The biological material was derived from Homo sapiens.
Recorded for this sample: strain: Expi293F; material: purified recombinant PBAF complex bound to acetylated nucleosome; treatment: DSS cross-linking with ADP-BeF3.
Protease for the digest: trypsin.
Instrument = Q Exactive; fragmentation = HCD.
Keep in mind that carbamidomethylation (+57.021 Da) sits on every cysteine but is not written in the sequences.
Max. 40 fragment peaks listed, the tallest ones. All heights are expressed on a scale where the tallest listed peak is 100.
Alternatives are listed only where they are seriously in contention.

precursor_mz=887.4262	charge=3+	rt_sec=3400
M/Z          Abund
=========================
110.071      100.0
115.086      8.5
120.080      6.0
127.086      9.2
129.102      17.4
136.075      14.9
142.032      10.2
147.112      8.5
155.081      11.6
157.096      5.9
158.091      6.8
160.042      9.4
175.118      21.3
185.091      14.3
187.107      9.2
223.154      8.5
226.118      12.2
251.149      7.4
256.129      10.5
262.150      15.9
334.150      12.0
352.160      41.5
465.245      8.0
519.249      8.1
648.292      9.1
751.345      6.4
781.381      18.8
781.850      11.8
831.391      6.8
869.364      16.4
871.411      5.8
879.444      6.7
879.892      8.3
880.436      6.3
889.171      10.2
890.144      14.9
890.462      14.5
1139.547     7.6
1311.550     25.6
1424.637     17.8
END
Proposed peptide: (ac)-AAAAGPGAALSPRPCDSDPATPGAQSPK - 0.60
Neutral mass: 2659.257 Da
Peak annotations: 129.102 y1-H2O; 147.112 y1; 157.096 a2; 185.091 b2; 256.129 b3; 880.436 b11